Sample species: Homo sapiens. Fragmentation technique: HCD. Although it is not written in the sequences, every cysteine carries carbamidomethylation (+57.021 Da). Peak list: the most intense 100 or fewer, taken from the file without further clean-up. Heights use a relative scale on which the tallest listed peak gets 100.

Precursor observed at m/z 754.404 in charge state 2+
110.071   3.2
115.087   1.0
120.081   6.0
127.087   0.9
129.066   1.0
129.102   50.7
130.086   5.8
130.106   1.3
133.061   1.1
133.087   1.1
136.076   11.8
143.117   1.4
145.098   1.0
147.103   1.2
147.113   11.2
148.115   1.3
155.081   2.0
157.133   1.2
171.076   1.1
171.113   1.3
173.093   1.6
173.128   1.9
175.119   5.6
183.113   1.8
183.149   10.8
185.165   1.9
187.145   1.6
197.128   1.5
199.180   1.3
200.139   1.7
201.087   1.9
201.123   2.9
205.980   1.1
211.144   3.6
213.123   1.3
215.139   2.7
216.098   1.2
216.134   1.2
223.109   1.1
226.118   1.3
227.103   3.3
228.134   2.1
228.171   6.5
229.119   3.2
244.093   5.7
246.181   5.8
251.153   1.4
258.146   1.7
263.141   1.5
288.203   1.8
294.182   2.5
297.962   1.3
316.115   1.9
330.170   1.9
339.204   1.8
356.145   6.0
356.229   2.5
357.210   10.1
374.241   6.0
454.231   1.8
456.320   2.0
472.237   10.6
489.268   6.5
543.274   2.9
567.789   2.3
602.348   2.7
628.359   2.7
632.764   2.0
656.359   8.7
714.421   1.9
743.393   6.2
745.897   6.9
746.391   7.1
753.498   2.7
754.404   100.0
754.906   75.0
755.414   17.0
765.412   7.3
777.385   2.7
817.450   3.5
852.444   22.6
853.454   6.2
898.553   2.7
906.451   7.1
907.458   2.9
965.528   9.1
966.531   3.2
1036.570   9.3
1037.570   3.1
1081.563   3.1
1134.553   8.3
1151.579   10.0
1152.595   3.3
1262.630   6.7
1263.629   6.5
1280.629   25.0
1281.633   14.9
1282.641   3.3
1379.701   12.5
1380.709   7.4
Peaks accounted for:
129.102 → y1-H2O
130.086 → y1-NH3
130.106 → y1-H2O+i
136.076 → imm(Y)
147.113 → y1
148.115 → y1+i
173.128 → int. LS-CO
183.113 → int. LS-H2O
200.139 → int. QV-CO
201.123 → int. LS
211.144 → b2-NH3
216.098 → int. DQ-CO
228.134 → int. QV
228.171 → b2
229.119 → int. VE
244.093 → int. DQ
246.181 → y2
316.115 → int. EDA
339.204 → b3-H2O
356.229 → y3-H2O
357.210 → b3
374.241 → y3
454.231 → b4-H2O
472.237 → b4
489.268 → y4
543.274 → b5
567.789 → b10^2
602.348 → y5
656.359 → b6
743.393 → b7
745.897 → precursor-NH3^2
754.404 → precursor^2
754.906 → precursor^2+i
755.414 → precursor^2+2i
765.412 → y6
852.444 → y7
853.454 → y7+i
906.451 → b8
907.458 → b8+i
965.528 → y8
966.531 → y8+i
1036.570 → y9
1037.570 → y9+i
1134.553 → b10
1151.579 → y10
1262.630 → b11
1263.629 → b11+i
1280.629 → y11
1281.633 → y11+i
1282.641 → y11+2i
1379.701 → y12
1380.709 → y12+i
Peptide call: KVEDALSYLDQVK (99%)
Modifications: none
Share of listed intensity explained: 83%
Bonds covered: 12 of 12
Neutral mass: 1506.793 Da
Order not fixed by the main ion series: none